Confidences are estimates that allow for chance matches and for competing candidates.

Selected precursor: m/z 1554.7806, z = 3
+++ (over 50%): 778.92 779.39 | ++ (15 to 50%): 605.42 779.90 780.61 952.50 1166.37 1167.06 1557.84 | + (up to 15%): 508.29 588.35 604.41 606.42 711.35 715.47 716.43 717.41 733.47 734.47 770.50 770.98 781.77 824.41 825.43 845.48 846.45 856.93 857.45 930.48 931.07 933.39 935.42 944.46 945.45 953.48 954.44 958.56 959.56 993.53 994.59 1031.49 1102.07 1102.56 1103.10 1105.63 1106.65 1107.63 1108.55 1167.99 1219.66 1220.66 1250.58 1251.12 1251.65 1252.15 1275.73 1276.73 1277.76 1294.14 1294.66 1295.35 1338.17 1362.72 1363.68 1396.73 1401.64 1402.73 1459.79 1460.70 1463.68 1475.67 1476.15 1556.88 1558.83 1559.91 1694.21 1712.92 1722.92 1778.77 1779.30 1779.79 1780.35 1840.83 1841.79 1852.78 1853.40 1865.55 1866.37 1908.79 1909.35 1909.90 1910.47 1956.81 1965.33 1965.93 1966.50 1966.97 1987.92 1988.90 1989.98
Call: [TMTpro]-SPVSGILFNDEM[Oxidation]DDFSSPSITN[Deamidated]QFGVPPSPANFIQPGK[TMTpro] (confidence 45%) or [TMTpro]-SPVSGILFNDEM[Oxidation]DDFSSPSITNQ[Deamidated]FGVPPSPANFIQPGK[TMTpro] (confidence 30%) or [TMTpro]-SPVSGILFN[Deamidated]DEM[Oxidation]DDFSSPSITNQFGVPPSPANFIQPGK[TMTpro] (confidence 10%)
Positional isomers that this scan does not fully resolve.
Neutral mass: 4661.320 Da
Peaks accounted for, taking the likeliest candidate:
508.29 → y2
605.42 → y3
606.42 → y3 iso1
715.47 → y4-H2O
716.43 → y4-NH3
717.41 → y4-NH3 iso1
733.47 → y4
734.47 → y4 iso1
778.92 → y12(2+)
845.48 → b6
846.45 → y5
958.56 → b7
959.56 → b7 iso1
993.53 → y6
1102.56 → y18(2+)
1105.63 → b8
1106.65 → b8 iso1
1107.63 → y7
1108.55 → y7 iso1
1219.66 → b9
1220.66 → b9 iso1
1251.12 → y21(2+)
1275.73 → y9
1276.73 → y9 iso1
1294.66 → y22(2+)
1362.72 → y10
1363.68 → y10 iso1
1459.79 → y11
1460.70 → y11 iso1
1475.67 → b24(2+)
1556.88 → y12
1557.84 → y12 iso1
1712.92 → y14
1779.30 → y30(2+)
1840.83 → b14
1841.79 → b14 iso1
1852.78 → y31(2+)
1987.92 → b15
1988.90 → b15 iso1

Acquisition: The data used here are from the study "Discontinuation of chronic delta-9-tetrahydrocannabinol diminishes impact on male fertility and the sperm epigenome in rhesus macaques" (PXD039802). The origin of the sample is Macaca mulatta. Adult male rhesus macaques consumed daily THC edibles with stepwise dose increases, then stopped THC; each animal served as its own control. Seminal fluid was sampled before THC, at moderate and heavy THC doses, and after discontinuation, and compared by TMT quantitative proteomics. Sample details: run type: fraction series; material: seminal fluid; mixed conditions: pre-THC, moderate THC, heavy THC and post-discontinuation samples plus pooled reference. The proteins underwent trypsin digestion. Which instrument? Orbitrap Fusion. MS2 resolution: low (0.5 m/z tolerance).